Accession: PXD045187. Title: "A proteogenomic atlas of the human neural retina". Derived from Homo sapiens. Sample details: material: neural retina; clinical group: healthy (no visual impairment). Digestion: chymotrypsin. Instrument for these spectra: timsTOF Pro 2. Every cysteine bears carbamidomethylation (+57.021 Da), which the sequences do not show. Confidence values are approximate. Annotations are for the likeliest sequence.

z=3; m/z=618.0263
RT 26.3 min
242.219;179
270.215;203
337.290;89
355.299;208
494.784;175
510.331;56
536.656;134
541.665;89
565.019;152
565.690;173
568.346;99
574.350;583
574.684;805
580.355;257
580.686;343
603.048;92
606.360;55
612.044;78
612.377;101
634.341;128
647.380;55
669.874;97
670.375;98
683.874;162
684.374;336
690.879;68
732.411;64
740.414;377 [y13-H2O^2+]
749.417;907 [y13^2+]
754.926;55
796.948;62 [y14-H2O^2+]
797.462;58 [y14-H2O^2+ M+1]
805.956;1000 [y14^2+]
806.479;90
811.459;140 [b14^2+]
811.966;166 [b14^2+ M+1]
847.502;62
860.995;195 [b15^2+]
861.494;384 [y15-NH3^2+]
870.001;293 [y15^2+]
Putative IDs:
#1 IKLPNLGKHEKFSEVL (confidence 90%)
PTMs: none
Elemental formula: C86H142N22O23
Intensity explained: 41%
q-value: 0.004
Protein match: Creatine kinase B-type (CKB, P12277)
Neutral mass: 1851.057 Da
Termini: one end was not made by the enzyme
Order not shown by the fragments: P4-E14